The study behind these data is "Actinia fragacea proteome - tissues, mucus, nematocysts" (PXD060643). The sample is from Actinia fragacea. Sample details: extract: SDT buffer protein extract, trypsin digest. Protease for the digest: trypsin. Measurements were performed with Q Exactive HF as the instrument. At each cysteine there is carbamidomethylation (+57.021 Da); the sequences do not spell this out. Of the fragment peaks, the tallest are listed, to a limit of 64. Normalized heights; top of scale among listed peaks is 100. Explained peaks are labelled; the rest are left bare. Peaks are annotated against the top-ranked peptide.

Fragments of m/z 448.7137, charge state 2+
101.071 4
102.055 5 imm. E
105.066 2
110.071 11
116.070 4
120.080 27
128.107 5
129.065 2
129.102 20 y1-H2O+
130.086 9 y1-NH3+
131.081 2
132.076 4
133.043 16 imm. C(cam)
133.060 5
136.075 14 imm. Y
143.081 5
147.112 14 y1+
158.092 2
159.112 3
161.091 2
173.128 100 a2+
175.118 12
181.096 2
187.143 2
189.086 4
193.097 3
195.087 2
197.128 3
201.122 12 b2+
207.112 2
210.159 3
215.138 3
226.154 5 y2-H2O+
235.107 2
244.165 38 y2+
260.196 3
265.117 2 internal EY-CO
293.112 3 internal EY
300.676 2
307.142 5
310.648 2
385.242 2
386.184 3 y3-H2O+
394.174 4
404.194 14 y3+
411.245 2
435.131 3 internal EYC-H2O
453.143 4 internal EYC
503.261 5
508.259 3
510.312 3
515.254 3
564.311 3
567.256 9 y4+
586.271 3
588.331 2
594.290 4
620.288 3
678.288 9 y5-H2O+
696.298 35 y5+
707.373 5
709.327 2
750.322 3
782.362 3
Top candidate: SIEYCPK
Chance of being right: 0.99
Chemical formula: C39H61N9O13S; Theoretical neutral mass: 895.4110 Da; Precursor mass error: +2.1 ppm; Matched intensity: 64%; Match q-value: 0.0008; From protein: Deleted in malignant brain tumors 1 protein-like isoform X1 (LOC116300431, A0A6P8IAJ2); Precursor neutral mass: 895.413 Da; Order not fixed by the main ion series: S1-I2